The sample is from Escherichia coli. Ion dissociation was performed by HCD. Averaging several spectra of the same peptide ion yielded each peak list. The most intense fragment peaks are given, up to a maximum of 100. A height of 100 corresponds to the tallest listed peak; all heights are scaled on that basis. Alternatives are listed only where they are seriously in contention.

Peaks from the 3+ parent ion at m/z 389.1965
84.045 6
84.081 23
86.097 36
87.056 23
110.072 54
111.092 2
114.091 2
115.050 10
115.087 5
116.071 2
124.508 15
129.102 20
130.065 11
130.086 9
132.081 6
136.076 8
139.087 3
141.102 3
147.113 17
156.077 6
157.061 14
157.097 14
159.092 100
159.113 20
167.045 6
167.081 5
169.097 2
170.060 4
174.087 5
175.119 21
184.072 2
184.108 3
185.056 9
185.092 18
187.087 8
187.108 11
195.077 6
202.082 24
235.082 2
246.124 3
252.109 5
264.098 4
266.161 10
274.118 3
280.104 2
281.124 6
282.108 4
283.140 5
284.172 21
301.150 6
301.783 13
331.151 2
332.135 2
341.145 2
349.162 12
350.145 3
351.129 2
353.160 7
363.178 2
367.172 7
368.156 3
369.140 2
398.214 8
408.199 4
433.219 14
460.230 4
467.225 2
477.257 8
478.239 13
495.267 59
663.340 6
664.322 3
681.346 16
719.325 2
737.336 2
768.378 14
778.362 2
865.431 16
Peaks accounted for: 84.081 = imm. K-NH3 | 87.056 = imm. N | 110.072 = imm. H | 129.102 = y1-H2O | 130.086 = y1-NH3 | 147.113 = y1 | 157.097 = int(PS-CO) | 159.092 = imm. W | 159.113 = a2 | 167.081 = int(PS-H2O) | 169.097 = b2-H2O | 174.087 = int(SN-CO) | 184.072 = int(SN-H2O) | 185.092 = int(PS) | 187.108 = b2 | 202.082 = int(SN) | 246.124 = int(SW-CO) | 252.109 = int(NH) | 266.161 = y2-H2O | 274.118 = int(SW) | 283.140 = b3-H2O | 284.172 = y2 | 301.150 = b3 | 349.162 = int(PNH) | 433.219 = y7++ | 467.225 = b5-H2O | 477.257 = y4-H2O | 478.239 = y4-NH3 | 495.267 = y4 | 664.322 = y5-NH3 | 681.346 = y5 | 719.325 = int(PSWPNH) | 865.431 = y7
Suggested sequence: VSNPSWPNHK [99%]
Mods: none
Chemical formula: C52H76N16O15
Calculated monoisotopic mass: 1164.5676 Da
Matched intensity: 65%
Residues whose order the peaks leave open: V1-S2, P4-S5, P7-N8